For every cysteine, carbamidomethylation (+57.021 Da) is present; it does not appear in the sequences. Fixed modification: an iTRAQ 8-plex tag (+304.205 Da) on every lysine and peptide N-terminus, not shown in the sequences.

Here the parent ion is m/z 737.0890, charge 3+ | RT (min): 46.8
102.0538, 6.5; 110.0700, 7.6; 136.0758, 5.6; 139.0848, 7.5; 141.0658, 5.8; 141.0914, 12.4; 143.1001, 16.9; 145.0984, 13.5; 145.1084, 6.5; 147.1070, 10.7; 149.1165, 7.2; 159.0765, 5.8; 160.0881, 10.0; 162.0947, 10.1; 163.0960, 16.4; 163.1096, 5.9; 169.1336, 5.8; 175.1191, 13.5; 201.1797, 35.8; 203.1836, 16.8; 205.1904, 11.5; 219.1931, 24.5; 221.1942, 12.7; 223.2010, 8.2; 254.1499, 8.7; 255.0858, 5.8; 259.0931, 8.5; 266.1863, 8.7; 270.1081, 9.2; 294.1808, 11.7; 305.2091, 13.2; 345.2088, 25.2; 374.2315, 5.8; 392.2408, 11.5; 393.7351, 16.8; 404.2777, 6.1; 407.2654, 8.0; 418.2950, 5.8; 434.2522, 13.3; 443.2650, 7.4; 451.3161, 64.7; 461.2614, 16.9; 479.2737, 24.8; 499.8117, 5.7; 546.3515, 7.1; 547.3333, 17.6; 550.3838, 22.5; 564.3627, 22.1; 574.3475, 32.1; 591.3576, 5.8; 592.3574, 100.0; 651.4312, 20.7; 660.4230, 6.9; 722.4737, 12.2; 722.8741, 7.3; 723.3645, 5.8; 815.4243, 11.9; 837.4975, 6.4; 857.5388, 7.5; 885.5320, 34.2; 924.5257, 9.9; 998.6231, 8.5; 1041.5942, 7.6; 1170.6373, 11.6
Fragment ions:
451.32 y1
550.38 y2
651.43 y3
722.47 y4
837.50 y5
924.53 y6
392.24 b1
479.27 b2
592.36 b3
885.53 b6
998.62 b7
461.26 b2-18
574.35 b3-18
564.36 a3
857.54 a6
141.07 internal GT-18
159.08 internal GT
294.18 internal PPV
407.27 internal LPPV
102.05 imm. E
305.21 whole tag
Top hit: SSLPPVLGTESDATVK (0.99)
Modifications: only the fixed ones
Formula: C83[13C]14H165N23[15N]2O32
Monoisotopic mass: 2208.2463 Da
Mass error: -0.5 ppm
Share of listed intensity explained: 49%
Bond coverage: 11 of 15
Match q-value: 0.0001
Protein match: Myosin light chain kinase, smooth muscle (MYLK, Q15746)
Protein positions: 1208-1223
Protein's organism: Homo sapiens
Neutral mass: 2208.245 Da

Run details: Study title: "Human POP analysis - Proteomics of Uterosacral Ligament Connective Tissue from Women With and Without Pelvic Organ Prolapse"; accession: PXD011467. Sampled organism(s): Homo sapiens. Recorded for this sample: material: uterosacral ligament connective tissue. The digesting enzyme was trypsin. What were the spectra measured on? Q Exactive.